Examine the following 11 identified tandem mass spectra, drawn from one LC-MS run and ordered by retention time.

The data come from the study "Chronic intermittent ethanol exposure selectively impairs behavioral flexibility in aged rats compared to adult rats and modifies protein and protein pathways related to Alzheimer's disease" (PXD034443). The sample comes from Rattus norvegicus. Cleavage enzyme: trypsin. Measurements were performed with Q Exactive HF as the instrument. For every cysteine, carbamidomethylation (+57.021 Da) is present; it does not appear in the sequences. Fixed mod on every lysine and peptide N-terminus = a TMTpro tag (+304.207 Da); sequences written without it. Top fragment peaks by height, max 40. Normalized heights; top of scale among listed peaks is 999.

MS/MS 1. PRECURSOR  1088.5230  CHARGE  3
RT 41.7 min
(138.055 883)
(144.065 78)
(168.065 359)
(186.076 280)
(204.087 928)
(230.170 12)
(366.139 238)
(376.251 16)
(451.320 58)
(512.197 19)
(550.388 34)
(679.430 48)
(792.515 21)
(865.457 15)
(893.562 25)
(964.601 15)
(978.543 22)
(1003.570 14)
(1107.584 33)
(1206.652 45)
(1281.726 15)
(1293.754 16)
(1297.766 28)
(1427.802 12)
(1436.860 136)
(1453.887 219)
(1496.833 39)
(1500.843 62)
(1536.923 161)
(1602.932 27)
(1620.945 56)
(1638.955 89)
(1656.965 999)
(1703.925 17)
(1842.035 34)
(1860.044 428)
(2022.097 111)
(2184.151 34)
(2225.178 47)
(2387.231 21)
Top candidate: AN(+1809.67)ATIEVK
ID confidence: 90%
PTMs: an N-glycan of composition HexNAc5Hex4Fuc1 on N2
Formula: C122[13C]14H229N17[15N]4O68
Explained intensity: 84%
Bond coverage: 7 of 7
Source protein: Neuroplastin (Nptn, P97546)
Observed mass: 3262.547 Da
Fragment assignments:
138.055,HexNAc fragment oxonium
144.065,HexNAc fragment oxonium
168.065,HexNAc-2H2O oxonium
186.076,HexNAc-H2O oxonium
204.087,HexNAc oxonium
366.139,HexHexNAc oxonium
376.251,b1
451.320,y1
512.197,HexHexNAcFuc oxonium
550.388,y2
679.430,y3
792.515,y4
893.562,y5
964.601,y6
1003.570,b7
1453.887,Y0
1656.965,Y1
1860.044,Y2
2022.097,Y3
2184.151,Y4

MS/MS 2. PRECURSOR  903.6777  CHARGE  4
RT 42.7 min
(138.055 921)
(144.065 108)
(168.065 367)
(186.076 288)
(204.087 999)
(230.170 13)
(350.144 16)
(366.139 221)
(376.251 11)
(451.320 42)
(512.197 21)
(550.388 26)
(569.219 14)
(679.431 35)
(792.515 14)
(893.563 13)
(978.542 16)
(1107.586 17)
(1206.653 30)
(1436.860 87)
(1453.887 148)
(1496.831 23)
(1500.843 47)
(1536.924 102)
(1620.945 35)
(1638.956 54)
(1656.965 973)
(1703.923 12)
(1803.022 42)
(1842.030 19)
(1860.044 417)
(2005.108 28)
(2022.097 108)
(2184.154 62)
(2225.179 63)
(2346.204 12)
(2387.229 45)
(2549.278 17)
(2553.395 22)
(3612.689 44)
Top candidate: ANATIEVK carrying about 2158 Da of N-glycan of unsettled composition
ID confidence: 90%
Observed mass: 3610.682 Da
Fragment assignments:
138.055,HexNAc fragment oxonium
144.065,HexNAc fragment oxonium
168.065,HexNAc-2H2O oxonium
186.076,HexNAc-H2O oxonium
204.087,HexNAc oxonium
366.139,HexHexNAc oxonium
376.251,b1
451.320,y1
550.388,y2
679.431,y3
792.515,y4
893.563,y5
1453.887,Y0
1656.965,Y1
1860.044,Y2
2022.097,Y3
2184.154,Y4
2346.204,Y5

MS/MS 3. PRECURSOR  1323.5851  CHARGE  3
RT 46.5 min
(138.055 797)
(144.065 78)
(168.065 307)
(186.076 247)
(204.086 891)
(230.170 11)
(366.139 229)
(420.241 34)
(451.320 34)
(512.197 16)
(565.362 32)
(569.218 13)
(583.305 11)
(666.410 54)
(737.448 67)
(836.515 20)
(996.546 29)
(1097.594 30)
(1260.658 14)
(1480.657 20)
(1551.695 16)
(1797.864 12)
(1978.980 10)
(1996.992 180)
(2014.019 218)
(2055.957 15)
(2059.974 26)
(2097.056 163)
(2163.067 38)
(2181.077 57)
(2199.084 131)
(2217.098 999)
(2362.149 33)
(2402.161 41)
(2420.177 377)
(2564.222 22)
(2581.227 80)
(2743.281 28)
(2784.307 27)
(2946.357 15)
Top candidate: DYGNYTCVATNK plus an N-glycan near 1955 Da; its composition is open
ID confidence: 90%
Observed mass: 3967.733 Da
Fragment assignments:
138.055,HexNAc fragment oxonium
144.065,HexNAc fragment oxonium
168.065,HexNAc-2H2O oxonium
186.076,HexNAc-H2O oxonium
204.086,HexNAc oxonium
366.139,HexHexNAc oxonium
420.241,b1
451.320,y1
565.362,y2
583.305,b2
666.410,y3
737.448,y4
836.515,y5
996.546,y6
1097.594,y7
1260.658,y8
2014.019,Y0
2217.098,Y1
2420.177,Y2

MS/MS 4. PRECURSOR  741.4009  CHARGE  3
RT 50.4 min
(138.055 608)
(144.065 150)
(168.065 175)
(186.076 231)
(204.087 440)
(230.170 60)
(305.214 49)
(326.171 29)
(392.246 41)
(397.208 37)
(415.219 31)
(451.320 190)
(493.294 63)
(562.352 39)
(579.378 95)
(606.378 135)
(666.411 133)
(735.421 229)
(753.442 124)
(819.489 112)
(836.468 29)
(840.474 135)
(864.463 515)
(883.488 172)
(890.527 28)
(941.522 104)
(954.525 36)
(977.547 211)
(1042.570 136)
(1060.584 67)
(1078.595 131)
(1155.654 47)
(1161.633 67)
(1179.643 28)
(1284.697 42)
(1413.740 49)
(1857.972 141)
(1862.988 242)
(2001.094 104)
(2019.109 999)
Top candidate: STIEEITTSSSQK with O-linked sugar of composition HexNAc1 (+203.079 Da); the site is not settled
ID confidence: 90%
Observed mass: 2221.181 Da
Fragment assignments:
138.055,HexNAc fragment oxonium
144.065,HexNAc fragment oxonium
168.065,HexNAc-2H2O oxonium
186.076,HexNAc-H2O oxonium
204.087,HexNAc oxonium
305.214,intact tag
392.246,b1
451.320,y1
493.294,b2
562.352,y2-17
579.378,y2
606.378,b3
666.411,y3
735.421,b4
753.442,y4
836.468,a5
840.474,y5
864.463,b5
941.522,y6
977.547,b6
1042.570,y7
1060.584,b7-18
1078.595,b7
1155.654,y8
1161.633,b8-18
1179.643,b8
1284.697,y9
1413.740,y10
2019.109,Y0

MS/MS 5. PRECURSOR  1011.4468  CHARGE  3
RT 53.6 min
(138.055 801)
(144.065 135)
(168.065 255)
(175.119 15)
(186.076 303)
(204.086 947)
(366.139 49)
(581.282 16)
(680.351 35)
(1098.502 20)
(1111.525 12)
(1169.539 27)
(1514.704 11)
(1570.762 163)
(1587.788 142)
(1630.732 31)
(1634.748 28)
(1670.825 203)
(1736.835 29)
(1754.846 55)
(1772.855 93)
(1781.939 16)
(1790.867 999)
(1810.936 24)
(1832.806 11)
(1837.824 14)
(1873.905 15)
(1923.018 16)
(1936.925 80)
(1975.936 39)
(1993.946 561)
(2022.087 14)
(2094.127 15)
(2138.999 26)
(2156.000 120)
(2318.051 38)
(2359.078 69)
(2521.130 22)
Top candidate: N(+1444.53)ATGMEVGWYR
ID confidence: 90%
PTMs: an N-glycan of composition HexNAc4Hex3Fuc1 on N1
Formula: C120[13C]7H199N21[15N]2O59S
Explained intensity: 83%
Bond coverage: 5 of 10
Source protein: Myelin-oligodendrocyte glycoprotein (Mog, Q63345)
Observed mass: 3031.319 Da
Fragment assignments:
138.055,HexNAc fragment oxonium
144.065,HexNAc fragment oxonium
168.065,HexNAc-2H2O oxonium
175.119,y1
186.076,HexNAc-H2O oxonium
204.086,HexNAc oxonium
366.139,HexHexNAc oxonium
581.282,y4
680.351,y5
1098.502,y9
1169.539,y10
1587.788,Y0
1790.867,Y1
1936.925,Y1+Fuc
1993.946,Y2
2156.000,Y3
2318.051,Y4

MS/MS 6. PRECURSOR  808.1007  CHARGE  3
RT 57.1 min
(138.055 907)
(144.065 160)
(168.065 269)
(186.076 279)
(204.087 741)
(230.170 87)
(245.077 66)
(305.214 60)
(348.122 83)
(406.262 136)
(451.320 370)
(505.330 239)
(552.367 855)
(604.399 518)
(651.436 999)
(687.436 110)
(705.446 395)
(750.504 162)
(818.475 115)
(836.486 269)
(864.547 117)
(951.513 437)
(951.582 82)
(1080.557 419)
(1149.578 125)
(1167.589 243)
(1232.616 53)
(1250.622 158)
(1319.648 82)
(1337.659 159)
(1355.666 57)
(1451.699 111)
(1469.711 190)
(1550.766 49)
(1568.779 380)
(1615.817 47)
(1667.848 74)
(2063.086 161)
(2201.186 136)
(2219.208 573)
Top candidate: TVVTMDESTSNVVTK plus O-linked sugar of composition HexNAc1 (+203.079 Da), site not determined
ID confidence: 90%
Observed mass: 2421.280 Da
Fragment assignments:
138.055,HexNAc fragment oxonium
144.065,HexNAc fragment oxonium
168.065,HexNAc-2H2O oxonium
186.076,HexNAc-H2O oxonium
204.087,HexNAc oxonium
245.077,internal DE
305.214,intact tag
348.122,internal TMD
406.262,b1
451.320,y1
505.330,b2
552.367,y2
604.399,b3
651.436,y3
687.436,b4-18
705.446,b4
750.504,y4
818.475,b5-18
836.486,b5
864.547,y5
951.513,b6
951.582,y6
1080.557,b7
1149.578,b8-18
1167.589,b8
1250.622,b9-18
1337.659,b10-18
1355.666,b10
1451.699,b11-18
1469.711,b11
1550.766,b12-18
1568.779,b12
1615.817,y12
1667.848,b13
2219.208,Y0

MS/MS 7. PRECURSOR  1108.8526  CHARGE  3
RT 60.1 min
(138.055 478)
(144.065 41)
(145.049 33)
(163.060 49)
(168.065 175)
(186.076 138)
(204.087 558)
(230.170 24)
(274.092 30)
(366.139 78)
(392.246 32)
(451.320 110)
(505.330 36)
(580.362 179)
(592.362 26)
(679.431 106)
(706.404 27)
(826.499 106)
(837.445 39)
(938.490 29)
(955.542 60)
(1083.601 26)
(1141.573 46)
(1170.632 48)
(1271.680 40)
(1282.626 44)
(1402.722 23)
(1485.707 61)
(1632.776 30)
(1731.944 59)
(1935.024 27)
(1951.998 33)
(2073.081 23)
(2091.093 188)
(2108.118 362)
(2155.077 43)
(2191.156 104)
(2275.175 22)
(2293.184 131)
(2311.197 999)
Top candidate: SISN(+1216.42)MTSQEFVEK
ID confidence: 90%
PTMs: an N-glycan of composition HexNAc2Hex5 on N4
Formula: C125[13C]14H228N20[15N]4O65S
Explained intensity: 81%
Bond coverage: 12 of 12
Source protein: Gamma-aminobutyric acid type B receptor subunit 1 (Gabbr1, Q9Z0U4)
Observed mass: 3323.536 Da
Fragment assignments:
138.055,HexNAc fragment oxonium
144.065,HexNAc fragment oxonium
168.065,HexNAc-2H2O oxonium
186.076,HexNAc-H2O oxonium
204.087,HexNAc oxonium
366.139,HexHexNAc oxonium
392.246,b1
451.320,y1
505.330,b2
580.362,y2
592.362,b3
679.431,y3
706.404,b4
826.499,y4
837.445,b5
938.490,b6
955.542,y5
1083.601,y6
1170.632,y7
1271.680,y8
1282.626,b9
1402.722,y9
2108.118,Y0
2311.197,Y1

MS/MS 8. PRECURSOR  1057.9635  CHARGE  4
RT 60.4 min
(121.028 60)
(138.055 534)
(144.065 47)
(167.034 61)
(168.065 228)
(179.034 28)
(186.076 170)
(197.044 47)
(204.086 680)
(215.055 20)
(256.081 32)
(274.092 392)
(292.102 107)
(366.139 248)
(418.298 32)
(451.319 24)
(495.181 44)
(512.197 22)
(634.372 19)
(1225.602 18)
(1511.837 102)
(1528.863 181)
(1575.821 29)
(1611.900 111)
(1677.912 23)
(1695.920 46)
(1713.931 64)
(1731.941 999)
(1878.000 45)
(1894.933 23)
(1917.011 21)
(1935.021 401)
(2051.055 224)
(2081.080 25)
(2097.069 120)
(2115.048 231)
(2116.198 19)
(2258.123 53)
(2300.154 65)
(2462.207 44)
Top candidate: LSVECANK plus an N-glycan near 2700 Da; its composition is open
ID confidence: 90%
Observed mass: 4227.825 Da
Fragment assignments:
138.055,HexNAc fragment oxonium
144.065,HexNAc fragment oxonium
168.065,HexNAc-2H2O oxonium
186.076,HexNAc-H2O oxonium
204.086,HexNAc oxonium
274.092,NeuAc-H2O oxonium
292.102,NeuAc oxonium
366.139,HexHexNAc oxonium
418.298,b1
451.319,y1
512.197,HexHexNAcFuc oxonium
1528.863,Y0
1731.941,Y1
1878.000,Y1+Fuc
1935.021,Y2
2081.080,Y2+Fuc
2097.069,Y3

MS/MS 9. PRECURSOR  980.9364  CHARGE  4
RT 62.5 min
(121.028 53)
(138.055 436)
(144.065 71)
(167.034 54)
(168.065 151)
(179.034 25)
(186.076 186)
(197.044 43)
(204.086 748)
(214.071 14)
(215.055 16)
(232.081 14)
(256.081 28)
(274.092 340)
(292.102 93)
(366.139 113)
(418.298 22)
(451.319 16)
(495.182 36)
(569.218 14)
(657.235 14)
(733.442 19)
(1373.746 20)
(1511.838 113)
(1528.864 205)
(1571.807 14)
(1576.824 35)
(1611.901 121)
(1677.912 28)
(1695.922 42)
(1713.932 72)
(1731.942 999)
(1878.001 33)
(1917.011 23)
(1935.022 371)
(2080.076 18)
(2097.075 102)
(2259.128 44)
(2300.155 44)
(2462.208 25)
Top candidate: LSVECAN(+2391.86)K
ID confidence: 90%
PTMs: an N-glycan of composition HexNAc5Hex4Fuc1NeuAc2 on N7
Formula: C145[13C]14H264N20[15N]4O85S
Explained intensity: 82%
Bond coverage: 3 of 7
Source protein: Synaptophysin (Syp, P07825)
Observed mass: 3919.716 Da
Fragment assignments:
138.055,HexNAc fragment oxonium
144.065,HexNAc fragment oxonium
168.065,HexNAc-2H2O oxonium
186.076,HexNAc-H2O oxonium
204.086,HexNAc oxonium
274.092,NeuAc-H2O oxonium
292.102,NeuAc oxonium
366.139,HexHexNAc oxonium
418.298,b1
451.319,y1
657.235,HexHexNAcNeuAc oxonium
733.442,b4
1528.864,Y0
1731.942,Y1
1878.001,Y1+Fuc
1935.022,Y2
2097.075,Y3
2259.128,Y4

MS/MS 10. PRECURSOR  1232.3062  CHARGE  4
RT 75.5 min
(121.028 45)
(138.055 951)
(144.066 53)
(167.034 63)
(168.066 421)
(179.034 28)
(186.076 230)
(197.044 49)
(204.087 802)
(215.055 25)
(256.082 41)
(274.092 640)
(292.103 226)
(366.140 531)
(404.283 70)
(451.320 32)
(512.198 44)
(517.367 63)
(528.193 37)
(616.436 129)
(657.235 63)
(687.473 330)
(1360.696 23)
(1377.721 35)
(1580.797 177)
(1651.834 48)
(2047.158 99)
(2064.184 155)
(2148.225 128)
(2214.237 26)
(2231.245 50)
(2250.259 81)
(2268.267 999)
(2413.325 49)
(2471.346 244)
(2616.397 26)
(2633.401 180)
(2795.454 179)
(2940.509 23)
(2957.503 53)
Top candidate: VLVAPPSEEANTTK with an N-glycan of about 2862 Da, composition not settled
ID confidence: 90%
Observed mass: 4925.196 Da
Fragment assignments:
138.055,HexNAc fragment oxonium
144.066,HexNAc fragment oxonium
168.066,HexNAc-2H2O oxonium
186.076,HexNAc-H2O oxonium
204.087,HexNAc oxonium
274.092,NeuAc-H2O oxonium
292.103,NeuAc oxonium
366.140,HexHexNAc oxonium
404.283,b1
451.320,y1
512.198,HexHexNAcFuc oxonium
517.367,b2
528.193,Hex2HexNAc oxonium
616.436,b3
657.235,HexHexNAcNeuAc oxonium
687.473,b4
1360.696,y10-17
1377.721,y10
2064.184,Y0
2413.325,Y1+Fuc
2616.397,Y2+Fuc

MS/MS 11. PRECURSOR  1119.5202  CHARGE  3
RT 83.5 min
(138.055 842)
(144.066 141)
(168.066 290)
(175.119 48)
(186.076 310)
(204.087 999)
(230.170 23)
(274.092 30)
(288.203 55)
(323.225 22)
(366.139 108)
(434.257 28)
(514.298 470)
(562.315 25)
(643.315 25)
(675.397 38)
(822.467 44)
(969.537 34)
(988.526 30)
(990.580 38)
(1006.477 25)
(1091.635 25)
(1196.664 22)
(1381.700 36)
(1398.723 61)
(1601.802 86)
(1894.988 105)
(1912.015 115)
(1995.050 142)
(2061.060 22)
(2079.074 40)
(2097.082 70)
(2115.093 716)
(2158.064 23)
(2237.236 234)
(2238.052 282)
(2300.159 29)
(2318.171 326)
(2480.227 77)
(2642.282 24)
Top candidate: EQLFFN(+1444.53)LSDPELR
ID confidence: 90%
PTMs: an N-glycan of composition HexNAc4Hex3Fuc1 on N6
Formula: C137[13C]7H227N23[15N]2O65
Explained intensity: 79%
Bond coverage: 9 of 12
Observed mass: 3355.539 Da
Fragment assignments:
138.055,HexNAc fragment oxonium
144.066,HexNAc fragment oxonium
168.066,HexNAc-2H2O oxonium
175.119,y1
186.076,HexNAc-H2O oxonium
204.087,HexNAc oxonium
288.203,y2
366.139,HexHexNAc oxonium
434.257,b1
514.298,y4
562.315,b2
675.397,b3
822.467,b4
969.537,b5
1196.664,b7
1381.700,b9-17
1398.723,b9
1912.015,Y0
2115.093,Y1
2318.171,Y2
2480.227,Y3
2642.282,Y4